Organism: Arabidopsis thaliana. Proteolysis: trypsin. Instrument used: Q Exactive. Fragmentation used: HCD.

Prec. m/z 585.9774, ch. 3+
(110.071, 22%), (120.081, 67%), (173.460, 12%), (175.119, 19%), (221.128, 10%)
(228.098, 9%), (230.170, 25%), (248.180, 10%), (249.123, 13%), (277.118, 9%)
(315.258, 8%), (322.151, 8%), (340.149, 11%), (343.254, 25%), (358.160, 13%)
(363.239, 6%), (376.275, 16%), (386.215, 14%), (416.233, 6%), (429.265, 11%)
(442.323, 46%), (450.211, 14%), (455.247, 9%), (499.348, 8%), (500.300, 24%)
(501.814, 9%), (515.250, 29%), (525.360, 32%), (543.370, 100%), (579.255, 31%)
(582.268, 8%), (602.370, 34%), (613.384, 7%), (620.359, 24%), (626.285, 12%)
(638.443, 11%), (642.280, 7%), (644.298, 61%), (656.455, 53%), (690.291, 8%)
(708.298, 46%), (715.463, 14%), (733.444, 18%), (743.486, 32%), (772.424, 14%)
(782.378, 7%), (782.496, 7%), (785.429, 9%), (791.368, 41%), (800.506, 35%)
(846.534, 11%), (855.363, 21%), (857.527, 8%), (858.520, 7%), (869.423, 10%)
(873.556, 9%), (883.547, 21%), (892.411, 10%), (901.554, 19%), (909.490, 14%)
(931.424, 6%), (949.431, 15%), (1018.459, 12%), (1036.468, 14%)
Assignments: imm(F) (120.081) | y1 (175.119) | TF-CO internal (221.128) | whole tag (230.170) | TF internal (249.123) | FE internal (277.118) | a1 (315.258) | y2 (322.151) | b1 (343.254) | y3-CH4SO (386.215) | b2 (442.323) | y3 (450.211) | b3-H2O (525.360) | b3 (543.370) | y4 (579.255) | b4-H2O (638.443) | y5-CH4SO (644.298) | b4 (656.455) | y5-H2O (690.291) | y5 (708.298) | b5 (743.486) | b6-H2O (782.496) | y6-CH4SO (791.368) | b6 (800.506) | y6 (855.363) | a7 (873.556) | b7-H2O (883.547) | y7-CH4SO (892.411) | b7 (901.554) | y8-CH4SO (949.431) | y9-CH4SO (1036.468)
Call: [TMT6plex]-LVTLSGTFEEQM[Oxidation]R
Confidence: 99%
Also possible: none
Calculated monoisotopic mass: 1754.9076 Da; Matched intensity: 66%; Backbone bonds with an ion: 12 of 12; Observed mass: 1754.910 Da; Residues whose order the peaks leave open: none